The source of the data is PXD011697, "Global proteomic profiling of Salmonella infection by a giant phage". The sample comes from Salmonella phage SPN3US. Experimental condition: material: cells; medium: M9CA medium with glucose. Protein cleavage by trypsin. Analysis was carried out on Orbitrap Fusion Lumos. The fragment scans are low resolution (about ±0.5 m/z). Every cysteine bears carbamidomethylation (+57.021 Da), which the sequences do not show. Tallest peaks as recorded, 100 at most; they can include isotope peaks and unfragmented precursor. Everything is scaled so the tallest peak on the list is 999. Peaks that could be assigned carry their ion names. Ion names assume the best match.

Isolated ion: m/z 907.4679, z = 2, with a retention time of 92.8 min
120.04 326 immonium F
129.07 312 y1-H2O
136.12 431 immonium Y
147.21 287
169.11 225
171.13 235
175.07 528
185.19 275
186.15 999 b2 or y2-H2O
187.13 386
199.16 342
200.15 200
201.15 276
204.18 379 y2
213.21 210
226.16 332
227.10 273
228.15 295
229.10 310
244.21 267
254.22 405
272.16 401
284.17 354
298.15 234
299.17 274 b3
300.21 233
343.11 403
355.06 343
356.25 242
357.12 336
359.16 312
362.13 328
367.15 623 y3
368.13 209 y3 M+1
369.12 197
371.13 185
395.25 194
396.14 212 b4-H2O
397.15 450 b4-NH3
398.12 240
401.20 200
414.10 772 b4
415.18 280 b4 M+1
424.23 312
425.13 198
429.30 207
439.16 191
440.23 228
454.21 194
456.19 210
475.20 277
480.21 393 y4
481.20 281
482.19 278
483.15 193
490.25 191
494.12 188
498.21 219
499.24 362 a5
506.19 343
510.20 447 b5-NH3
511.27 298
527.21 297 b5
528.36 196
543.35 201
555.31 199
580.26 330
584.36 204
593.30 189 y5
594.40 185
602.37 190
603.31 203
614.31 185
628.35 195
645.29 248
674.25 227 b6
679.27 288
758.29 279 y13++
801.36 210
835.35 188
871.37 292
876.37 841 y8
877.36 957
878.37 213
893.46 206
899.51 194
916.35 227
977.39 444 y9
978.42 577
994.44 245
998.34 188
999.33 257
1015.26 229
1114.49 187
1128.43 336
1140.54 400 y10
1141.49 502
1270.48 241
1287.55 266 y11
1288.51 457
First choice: ANIDLFYTPGEILYGK (0.99)
Modifications: none | Formula: C86H128N18O25 | Calculated monoisotopic mass: 1812.9298 Da | Error: -4.7 ppm | Share of listed intensity explained: 31% | Bonds covered: 10 of 15 | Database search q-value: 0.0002 | Precursor neutral mass: 1812.921 Da | Residues whose order the peaks leave open: A1-I3, P9-E11, G15-K16